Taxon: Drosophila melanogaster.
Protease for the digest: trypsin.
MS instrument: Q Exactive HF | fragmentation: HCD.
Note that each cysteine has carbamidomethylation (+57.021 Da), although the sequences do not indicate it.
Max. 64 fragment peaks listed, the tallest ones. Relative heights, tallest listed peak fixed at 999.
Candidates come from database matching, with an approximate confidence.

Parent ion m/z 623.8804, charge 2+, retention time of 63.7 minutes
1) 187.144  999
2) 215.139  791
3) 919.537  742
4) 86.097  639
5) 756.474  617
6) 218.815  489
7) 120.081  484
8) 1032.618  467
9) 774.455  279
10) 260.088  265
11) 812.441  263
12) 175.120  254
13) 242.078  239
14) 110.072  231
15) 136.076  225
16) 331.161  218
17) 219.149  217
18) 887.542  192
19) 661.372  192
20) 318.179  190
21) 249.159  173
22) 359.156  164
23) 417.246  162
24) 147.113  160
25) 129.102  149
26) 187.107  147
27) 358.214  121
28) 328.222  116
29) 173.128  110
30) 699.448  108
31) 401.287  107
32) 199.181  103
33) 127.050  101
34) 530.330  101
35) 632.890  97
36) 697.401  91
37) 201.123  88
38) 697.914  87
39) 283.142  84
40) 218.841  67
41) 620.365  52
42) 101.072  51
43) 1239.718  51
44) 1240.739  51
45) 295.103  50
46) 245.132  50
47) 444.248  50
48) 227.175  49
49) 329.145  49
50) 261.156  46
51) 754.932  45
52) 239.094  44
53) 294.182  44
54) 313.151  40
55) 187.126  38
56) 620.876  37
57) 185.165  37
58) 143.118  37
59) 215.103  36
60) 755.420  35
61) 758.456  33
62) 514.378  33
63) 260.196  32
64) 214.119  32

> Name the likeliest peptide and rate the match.
TLLYGNAILLR
How sure: 0.99

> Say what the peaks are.
a2 = 187.144; b2 = 215.139; y8 = 919.537; imm L/I = 86.097; y7 = 756.474; y9 = 1032.618; y1 = 175.120; imm Y = 136.076; b3 = 328.222; y6 = 699.448; y3 = 401.287; int. LL-CO = 199.181; int. LL = 227.175; y4 = 514.378

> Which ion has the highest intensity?
The ion at m/z 187.144 is a2, corresponding to the first 2 residues (TL), charge 1+, minus CO.

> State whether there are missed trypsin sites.
Missed cleavages: none.

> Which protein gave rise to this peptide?
Ryanodine receptor (RyR, Q24498), residues 96 to 106.